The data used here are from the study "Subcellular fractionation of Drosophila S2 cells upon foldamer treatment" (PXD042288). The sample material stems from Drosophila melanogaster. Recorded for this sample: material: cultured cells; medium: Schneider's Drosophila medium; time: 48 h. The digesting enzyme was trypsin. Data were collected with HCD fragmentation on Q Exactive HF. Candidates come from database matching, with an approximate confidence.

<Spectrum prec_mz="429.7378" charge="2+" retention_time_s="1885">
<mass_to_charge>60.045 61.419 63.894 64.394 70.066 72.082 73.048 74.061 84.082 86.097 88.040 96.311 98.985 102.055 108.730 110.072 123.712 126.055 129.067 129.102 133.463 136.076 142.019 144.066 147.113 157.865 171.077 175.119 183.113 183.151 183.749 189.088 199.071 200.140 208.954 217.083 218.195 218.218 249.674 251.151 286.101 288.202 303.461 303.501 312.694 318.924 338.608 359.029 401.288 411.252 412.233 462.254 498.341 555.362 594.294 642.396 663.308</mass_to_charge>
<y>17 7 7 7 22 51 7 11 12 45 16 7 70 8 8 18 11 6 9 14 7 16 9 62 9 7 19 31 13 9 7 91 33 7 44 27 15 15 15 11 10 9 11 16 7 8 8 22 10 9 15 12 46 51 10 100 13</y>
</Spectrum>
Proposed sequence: DTSGPILR [very strong]
Mods: none; Chemical formula: C36H63N11O13; Monoisotopic mass: 857.4607 Da; Precursor mass error: +0.4 ppm; Bond coverage: 6 of 7; Protein match: Molybdenum cofactor synthesis protein cinnamon (cin, P39205); Residues: 22-29; Species: Drosophila melanogaster; Precursor neutral mass: 857.461 Da; Stretches of unproven order: D1-T2
Identified fragments: 175.12 [y1], 288.20 [y2], 401.29 [y3], 498.34 [y4], 249.67 [y4 2+], 555.36 [y5], 642.40 [y6], 217.08 [b2], 312.69 [y6-H2O 2+], 199.07 [b2-H2O], 286.10 [b3-H2O], 88.04 [a1], 189.09 [a2], 60.05 [immonium S], 70.07 [immonium P], 74.06 [immonium T], 86.10 [immonium L/I]